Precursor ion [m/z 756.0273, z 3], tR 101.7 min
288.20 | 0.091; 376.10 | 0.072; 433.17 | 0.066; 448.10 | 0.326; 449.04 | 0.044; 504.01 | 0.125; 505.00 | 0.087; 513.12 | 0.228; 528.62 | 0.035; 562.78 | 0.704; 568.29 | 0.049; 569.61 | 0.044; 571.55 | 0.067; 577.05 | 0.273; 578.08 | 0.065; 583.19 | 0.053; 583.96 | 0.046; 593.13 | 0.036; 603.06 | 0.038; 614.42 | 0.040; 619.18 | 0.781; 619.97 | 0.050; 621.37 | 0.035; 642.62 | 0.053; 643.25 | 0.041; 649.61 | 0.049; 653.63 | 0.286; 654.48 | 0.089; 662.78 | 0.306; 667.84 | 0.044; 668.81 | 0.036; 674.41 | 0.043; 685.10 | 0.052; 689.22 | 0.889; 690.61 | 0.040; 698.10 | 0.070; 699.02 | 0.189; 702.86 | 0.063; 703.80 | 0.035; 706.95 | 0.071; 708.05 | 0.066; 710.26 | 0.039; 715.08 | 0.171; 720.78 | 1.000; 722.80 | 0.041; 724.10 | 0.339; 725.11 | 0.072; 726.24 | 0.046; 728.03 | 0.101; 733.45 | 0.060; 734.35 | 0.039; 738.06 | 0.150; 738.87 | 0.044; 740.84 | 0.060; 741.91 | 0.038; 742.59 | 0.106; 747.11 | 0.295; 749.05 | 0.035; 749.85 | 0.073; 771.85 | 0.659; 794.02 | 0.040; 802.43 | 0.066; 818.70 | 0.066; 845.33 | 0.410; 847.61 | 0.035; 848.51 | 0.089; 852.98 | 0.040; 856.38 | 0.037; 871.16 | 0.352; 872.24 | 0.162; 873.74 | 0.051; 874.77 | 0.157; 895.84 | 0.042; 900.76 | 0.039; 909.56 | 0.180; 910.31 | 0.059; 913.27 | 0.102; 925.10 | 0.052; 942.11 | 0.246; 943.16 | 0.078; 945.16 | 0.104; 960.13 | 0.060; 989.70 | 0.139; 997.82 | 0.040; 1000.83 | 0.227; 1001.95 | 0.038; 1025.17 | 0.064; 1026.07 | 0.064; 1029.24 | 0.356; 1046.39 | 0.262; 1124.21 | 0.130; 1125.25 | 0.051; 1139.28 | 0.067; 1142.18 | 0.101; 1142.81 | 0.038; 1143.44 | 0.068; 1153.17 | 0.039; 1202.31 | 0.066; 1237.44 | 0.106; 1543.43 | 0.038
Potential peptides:
1) [+229.1629]-SSSSEC[+57.0215]SAVISAFFEC[+57.0215]LR | secure
Mods: a TMT 6/10/11-plex tag on the N-terminus, carbamidomethylation on C6 and carbamidomethylation on C16 | Monoisotopic mass: 2265.0609 Da | Mass error: -0.3 ppm | Matched intensity: 57% | Bonds covered: 10 of 17 | Protein match: E3 ubiquitin-protein ligase listerin (Ltn1, Q6A009) | Location: 400-417 | Species: Mus musculus | Precursor neutral mass: 2265.060 Da | Stretches of unproven order: S1-A8
Fragment assignments: 448.10 (y3) | 577.05 (y4) | 724.10 (y5) | 871.16 (y6) | 942.11 (y7) | 1029.24 (y8) | 571.55 (y9++) | 1025.17 (b8) | 513.12 (b8++) | 1124.21 (b9) | 562.78 (b9++) | 1237.44 (b10) | 619.18 (b10++) | 662.78 (b11++) | 698.10 (b12++) | 771.85 (b13++) | 845.33 (b14++) | 909.56 (b15++) | 989.70 (b16++) | 1046.39 (b17++) | 653.63 (b11-H2O++) | 376.10 (a2) | 689.22 (b12-H2O++ or b5-H2O) | 449.04 (y3 isotope) | 725.11 (y5 isotope) | 872.24 (y6 isotope) | 943.16 (y7 isotope) | 1125.25 (b9 isotope)

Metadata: Sample source (organism): Mus musculus. The peptides come from proteins digested with trypsin. Frag. method: CID. The fragment scans are low resolution (about ±0.5 m/z).